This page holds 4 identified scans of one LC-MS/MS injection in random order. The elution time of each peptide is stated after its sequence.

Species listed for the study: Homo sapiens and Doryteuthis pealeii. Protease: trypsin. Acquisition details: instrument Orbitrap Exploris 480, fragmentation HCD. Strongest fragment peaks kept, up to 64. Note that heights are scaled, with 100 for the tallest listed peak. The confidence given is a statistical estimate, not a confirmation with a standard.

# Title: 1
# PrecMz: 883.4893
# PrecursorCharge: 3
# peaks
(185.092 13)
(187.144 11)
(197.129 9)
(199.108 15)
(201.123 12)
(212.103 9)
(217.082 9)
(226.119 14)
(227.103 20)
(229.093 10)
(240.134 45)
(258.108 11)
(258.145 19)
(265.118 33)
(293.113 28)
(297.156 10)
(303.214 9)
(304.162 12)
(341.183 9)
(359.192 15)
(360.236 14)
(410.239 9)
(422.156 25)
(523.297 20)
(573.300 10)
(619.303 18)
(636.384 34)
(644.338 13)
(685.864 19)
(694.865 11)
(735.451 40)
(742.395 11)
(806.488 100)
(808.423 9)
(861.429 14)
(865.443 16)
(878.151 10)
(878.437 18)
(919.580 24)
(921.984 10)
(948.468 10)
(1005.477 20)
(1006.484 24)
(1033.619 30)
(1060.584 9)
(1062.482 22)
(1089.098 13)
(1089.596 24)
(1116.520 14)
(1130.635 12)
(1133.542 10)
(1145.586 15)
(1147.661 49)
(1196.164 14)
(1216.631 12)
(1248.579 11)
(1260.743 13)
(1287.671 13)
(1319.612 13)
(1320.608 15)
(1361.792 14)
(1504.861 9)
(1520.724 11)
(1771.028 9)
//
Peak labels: 303.214 y2; 360.236 y3; 523.297 y4; 636.384 y5; 735.451 y6; 806.488 y7; 919.580 y8; 1033.619 y9; 1147.661 y10; 1260.743 y11; 1361.792 y12; 1771.028 y17; 1060.584 y20(2+); 1089.098 y21(2+); 1196.164 y23(2+); 258.145 b2; 359.192 b3; 878.437 b8; 1145.586 b11; 573.300 b11(2+); 1216.631 b12; 1287.671 b13; 644.338 b13(2+); 694.865 b14(2+); 808.423 b16(2+); 865.443 b17(2+); 921.984 b18(2+); 1130.635 y10-17; 240.134 b2-18; 341.183 b3-18; 685.864 b14-18(2+); 742.395 b15-18(2+); 229.093 int NN; 410.239 int PAVAA; 1089.596 y21(2+) iso1
Top candidate: EKTLGPDHPAVAATLNNLAVLYGKR
Estimated probability: 99%
tR = 85.2 min

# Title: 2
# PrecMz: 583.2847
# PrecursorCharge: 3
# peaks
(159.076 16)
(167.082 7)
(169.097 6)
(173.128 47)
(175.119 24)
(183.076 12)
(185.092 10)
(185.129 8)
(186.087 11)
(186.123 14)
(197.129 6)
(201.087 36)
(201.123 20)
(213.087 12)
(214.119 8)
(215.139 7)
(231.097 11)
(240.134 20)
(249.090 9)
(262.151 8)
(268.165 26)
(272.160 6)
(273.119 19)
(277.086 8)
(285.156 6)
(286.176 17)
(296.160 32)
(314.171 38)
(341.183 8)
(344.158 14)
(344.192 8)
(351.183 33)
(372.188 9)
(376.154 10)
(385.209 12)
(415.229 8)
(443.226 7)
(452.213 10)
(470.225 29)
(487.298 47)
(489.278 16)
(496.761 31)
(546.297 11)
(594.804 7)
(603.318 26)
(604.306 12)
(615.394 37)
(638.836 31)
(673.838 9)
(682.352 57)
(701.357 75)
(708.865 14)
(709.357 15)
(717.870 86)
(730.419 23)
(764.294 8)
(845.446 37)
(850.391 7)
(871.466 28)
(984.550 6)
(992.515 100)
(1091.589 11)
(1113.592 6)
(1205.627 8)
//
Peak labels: 175.119 y1; 489.278 y4; 604.306 y5; 701.357 y6; 351.183 y6(2+); 871.466 y8; 984.550 y9; 1113.592 y10; 277.086 b2; 376.154 b3; 764.294 b6; 213.087 b2-64; 249.090 a2
Top candidate: M(ox)EVQMEIGLPDEKGR
Estimated probability: 98%
tR = 64.4 min

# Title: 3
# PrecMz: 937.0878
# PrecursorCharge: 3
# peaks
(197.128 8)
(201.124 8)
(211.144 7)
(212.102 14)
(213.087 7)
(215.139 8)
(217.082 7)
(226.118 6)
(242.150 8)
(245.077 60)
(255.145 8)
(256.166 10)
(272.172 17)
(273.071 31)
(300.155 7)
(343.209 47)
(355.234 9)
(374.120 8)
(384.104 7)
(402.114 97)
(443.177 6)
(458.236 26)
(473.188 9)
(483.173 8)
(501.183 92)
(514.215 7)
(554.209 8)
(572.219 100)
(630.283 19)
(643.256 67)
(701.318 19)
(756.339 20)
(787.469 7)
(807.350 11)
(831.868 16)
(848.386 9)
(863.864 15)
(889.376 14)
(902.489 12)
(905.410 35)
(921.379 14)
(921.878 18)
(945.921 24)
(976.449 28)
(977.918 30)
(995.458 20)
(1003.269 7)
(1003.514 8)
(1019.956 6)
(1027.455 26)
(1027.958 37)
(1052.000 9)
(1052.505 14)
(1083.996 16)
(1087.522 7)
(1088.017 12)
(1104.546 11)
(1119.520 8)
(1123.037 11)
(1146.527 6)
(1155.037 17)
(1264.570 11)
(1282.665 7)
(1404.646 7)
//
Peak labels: 272.172 y2; 343.209 y3; 458.236 y4; 630.283 y6; 701.318 y7; 848.386 y8; 905.410 y9; 976.449 y10; 1104.546 y11; 1264.570 y12; 863.864 y17(2+); 921.379 y18(2+); 977.918 y19(2+); 1027.455 y20(2+); 1083.996 y21(2+); 1119.520 y22(2+); 1155.037 y23(2+); 273.071 b2; 402.114 b3; 501.183 b4; 572.219 b5; 643.256 b6; 756.339 b7; 255.145 y2-17; 1087.522 y11-17; 831.868 y17-64(2+); 889.376 y18-64(2+); 945.921 y19-64(2+); 995.458 y20-64(2+); 1052.000 y21-64(2+); 1123.037 y23-64(2+); 1146.527 y23-17(2+); 384.104 b3-18; 483.173 b4-18; 554.209 b5-18; 245.077 a2; 374.120 a3; 473.188 a4; 242.150 int VAA; 256.166 int AAL; 300.155 int EVA; 355.234 int VAAL; 921.878 y18(2+) iso1; 1027.958 y20(2+) iso1; 1052.505 y21-64(2+) iso1
Top candidate: (ac)-DDEVAALVIDNGSGM(ox)C(cam)KAGFAGDDAPR
Estimated probability: 99%
tR = 92.3 min

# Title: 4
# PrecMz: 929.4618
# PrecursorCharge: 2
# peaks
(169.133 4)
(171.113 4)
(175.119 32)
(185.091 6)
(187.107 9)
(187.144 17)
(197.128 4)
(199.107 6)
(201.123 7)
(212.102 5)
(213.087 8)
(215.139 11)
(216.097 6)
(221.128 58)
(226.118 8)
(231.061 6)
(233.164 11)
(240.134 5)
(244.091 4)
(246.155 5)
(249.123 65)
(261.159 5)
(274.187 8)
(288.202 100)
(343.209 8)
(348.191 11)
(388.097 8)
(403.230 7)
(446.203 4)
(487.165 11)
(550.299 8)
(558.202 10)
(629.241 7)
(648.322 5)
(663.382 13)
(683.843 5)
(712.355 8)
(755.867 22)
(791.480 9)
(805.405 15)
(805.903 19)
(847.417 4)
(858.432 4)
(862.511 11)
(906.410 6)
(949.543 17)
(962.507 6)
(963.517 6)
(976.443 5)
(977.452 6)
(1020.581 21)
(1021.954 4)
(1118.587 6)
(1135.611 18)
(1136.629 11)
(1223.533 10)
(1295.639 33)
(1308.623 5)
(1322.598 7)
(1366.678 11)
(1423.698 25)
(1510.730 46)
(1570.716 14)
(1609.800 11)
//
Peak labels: 175.119 y1; 288.202 y2; 403.230 y3; 550.299 y4; 663.382 y5; 791.480 y6; 862.511 y7; 949.543 y8; 1020.581 y9; 1135.611 y10; 1295.639 y11; 648.322 y11(2+); 1366.678 y12; 683.843 y12(2+); 1423.698 y13; 712.355 y13(2+); 1510.730 y14; 755.867 y14(2+); 1609.800 y15; 805.405 y15(2+); 249.123 b2; 348.191 b3; 1308.623 b13; 1570.716 b15; 1118.587 y10-17; 221.128 a2; 187.107 int VS; 216.097 int SGA; 233.164 int LF-28; 261.159 int LF; 805.903 y15(2+) iso1
Top candidate: TFVSGAC(cam)DASAKLFDIR
Estimated probability: 99%
tR = 86.9 min